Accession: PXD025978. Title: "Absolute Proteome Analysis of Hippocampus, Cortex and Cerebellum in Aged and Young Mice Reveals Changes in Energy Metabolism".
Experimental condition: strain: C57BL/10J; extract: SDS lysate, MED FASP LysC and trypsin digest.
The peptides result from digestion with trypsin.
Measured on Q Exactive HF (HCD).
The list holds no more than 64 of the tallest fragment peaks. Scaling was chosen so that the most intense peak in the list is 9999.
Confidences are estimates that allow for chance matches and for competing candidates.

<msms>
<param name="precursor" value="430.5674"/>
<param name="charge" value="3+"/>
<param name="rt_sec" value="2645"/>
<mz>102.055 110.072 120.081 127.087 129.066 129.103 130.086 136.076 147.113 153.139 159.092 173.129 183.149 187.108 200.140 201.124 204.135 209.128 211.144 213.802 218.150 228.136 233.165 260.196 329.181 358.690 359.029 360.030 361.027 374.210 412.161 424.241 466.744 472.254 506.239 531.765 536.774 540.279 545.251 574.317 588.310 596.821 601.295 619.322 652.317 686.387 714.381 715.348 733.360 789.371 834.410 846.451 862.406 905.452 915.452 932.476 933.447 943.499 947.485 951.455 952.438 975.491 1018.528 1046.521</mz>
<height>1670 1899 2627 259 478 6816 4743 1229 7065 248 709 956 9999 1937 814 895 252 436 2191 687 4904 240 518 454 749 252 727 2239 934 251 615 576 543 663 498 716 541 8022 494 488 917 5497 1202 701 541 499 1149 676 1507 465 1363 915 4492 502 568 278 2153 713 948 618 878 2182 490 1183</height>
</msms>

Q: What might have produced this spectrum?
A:
* PIFSRDLNEAK | high, 99%

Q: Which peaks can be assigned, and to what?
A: 102.055: immonium E, 120.081: immonium F, 129.103: y1-H2O, 130.086: y1-NH3, 147.113: y1, 183.149: a2, 200.140: y2-H2O, 201.124: y2-NH3, 211.144: b2, 218.150: y2, 228.136: internal LN, 329.181: y3-H2O, 358.690: b6++, 466.744: y8++, 472.254: b8++, 506.239: internal FSRD, 531.765: y9-NH3++, 536.774: b9++, 540.279: y9++, 574.317: y5, 588.310: y10-NH3++, 596.821: y10++, 915.452: y8-NH3, 932.476: y8, 943.499: b8

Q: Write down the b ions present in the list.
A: b2, b6, b8 and b9.

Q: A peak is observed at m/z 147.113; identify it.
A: It is y1 at m/z 147.113: the last residue (K), charge 1+.

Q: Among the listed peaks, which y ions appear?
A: y1, y2, y5, y8, y9 and y10.

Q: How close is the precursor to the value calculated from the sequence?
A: The m/z calculates to 430.5665, so the error is +2.2 ppm.